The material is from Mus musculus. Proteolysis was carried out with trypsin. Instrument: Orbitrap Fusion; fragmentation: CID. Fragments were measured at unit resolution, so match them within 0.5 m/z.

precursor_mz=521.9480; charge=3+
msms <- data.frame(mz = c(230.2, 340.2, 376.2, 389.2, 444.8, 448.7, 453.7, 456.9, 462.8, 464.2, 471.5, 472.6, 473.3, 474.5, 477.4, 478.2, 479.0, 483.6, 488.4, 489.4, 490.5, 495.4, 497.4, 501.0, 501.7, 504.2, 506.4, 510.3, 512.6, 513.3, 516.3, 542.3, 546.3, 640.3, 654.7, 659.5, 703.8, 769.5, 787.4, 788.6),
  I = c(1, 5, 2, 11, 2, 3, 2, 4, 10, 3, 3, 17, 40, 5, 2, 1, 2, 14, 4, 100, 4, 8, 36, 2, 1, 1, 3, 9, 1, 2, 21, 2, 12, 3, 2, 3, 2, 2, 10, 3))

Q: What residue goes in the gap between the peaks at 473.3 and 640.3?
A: A residue mass of 167.0, that of serine (S) with phosphorylation, matches the observed gap of 167.0.

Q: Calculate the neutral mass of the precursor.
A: Subtract 1.00728 from the m/z and multiply the result by 3: 1562.822 Da.

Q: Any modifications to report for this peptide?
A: Yes. To report: a TMT 6/10/11-plex tag on the N-terminus, phosphorylation on S7 and a TMT 6/10/11-plex tag on K9.

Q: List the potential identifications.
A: [TMT6plex]-LQTSQHS[Phospho]PK[TMT6plex] (prob. 99%)

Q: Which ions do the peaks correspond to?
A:
376.2,y1
473.3,y2
640.3,y3
389.2,y4^2
659.5,b4
787.4,b5
462.8,b6^2
542.3,y3-H3PO4
340.2,y4-H3PO4^2
489.4,precursor-H3PO4^3
516.3,precursor-H2O^3
474.5,y2 isotope
788.6,b5 isotope

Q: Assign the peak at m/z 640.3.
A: m/z 640.3, ion y3, the last 3 residues (SPK), charge 1+.

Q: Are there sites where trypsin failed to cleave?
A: No.

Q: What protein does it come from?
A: IQ motif and SEC7 domain-containing protein 3 (Iqsec3, Q3TES0), residues 1049 to 1057.

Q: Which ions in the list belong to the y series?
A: y1, y2, y3 and y4.